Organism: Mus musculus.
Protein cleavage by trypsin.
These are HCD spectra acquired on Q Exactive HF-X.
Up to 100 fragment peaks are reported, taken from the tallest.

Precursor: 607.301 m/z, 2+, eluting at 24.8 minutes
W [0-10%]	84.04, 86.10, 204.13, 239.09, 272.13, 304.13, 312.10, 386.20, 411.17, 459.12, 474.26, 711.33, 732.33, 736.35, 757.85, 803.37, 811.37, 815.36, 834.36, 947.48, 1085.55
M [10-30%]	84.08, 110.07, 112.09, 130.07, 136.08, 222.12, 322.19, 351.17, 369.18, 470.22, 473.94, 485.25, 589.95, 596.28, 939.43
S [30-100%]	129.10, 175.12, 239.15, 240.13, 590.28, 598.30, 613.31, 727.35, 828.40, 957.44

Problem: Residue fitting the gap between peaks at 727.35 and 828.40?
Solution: The distance between the peaks is 101.05, which fits the residue mass of threonine (T), 101.05.

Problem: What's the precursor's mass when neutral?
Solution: The expression (m/z − 1.00728) × 2 evaluates to 1212.587 Da.

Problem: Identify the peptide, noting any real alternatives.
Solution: QKETNGAYFR, high, 99%

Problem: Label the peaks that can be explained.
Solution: 84.04 (immonium E-H2O); 84.08 (immonium K-NH3); 112.09 (immonium R-NH3); 136.08 (immonium Y); 175.12 (y1); 239.15 (b2-H2O); 240.13 (b2-NH3); 322.19 (y2); 369.18 (b3-NH3); 386.20 (b3); 470.22 (b4-NH3); 485.25 (y3); 596.28 (y5-NH3); 598.30 (parent-H2O(2+)); 613.31 (y5); 727.35 (y6); 811.37 (y7-NH3); 828.40 (y7); 939.43 (y8-H2O); 957.44 (y8); 1085.55 (y9)